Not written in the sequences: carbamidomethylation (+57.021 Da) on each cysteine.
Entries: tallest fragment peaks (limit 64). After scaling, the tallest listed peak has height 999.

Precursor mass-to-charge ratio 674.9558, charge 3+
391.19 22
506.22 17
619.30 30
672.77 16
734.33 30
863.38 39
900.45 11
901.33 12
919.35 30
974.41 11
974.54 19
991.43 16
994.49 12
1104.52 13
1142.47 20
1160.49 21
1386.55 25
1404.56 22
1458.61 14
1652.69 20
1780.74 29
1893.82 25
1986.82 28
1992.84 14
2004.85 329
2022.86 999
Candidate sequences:
1) ELEGHISDLQEDLDSER + a calcium ion in place of two protons (+37.947 Da) (site open) (90%)
From protein: Myosin-11 (Myh11, O08638)
Protein positions: 1115-1131
Species: Mus musculus
Interpreted peaks:
p	2022.86
y7	863.38
b8	919.35
y5	619.30
y6	734.33
y15	1780.74
b12-H2O	1386.55
y16	1893.82
y3	391.19
b12	1404.56
b10	1160.49
b10-H2O	1142.47
y4	506.22
y11^2+	672.77
y8	991.43
y9	1104.52
b8-H2O	901.33
y8-NH3	974.41

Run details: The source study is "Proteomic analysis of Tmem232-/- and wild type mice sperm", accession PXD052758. The origin of the sample is Mus musculus. Recorded for this sample: material: sperm from caudal epididymis; time: 8 weeks old; multiplexed genotypes: Tmem232 knockout and wild type. The digestion used trypsin. Source instrument: timsTOF Pro. These are deconvoluted peaks, so an ion of higher charge, the precursor included, can appear at its 1+ m/z.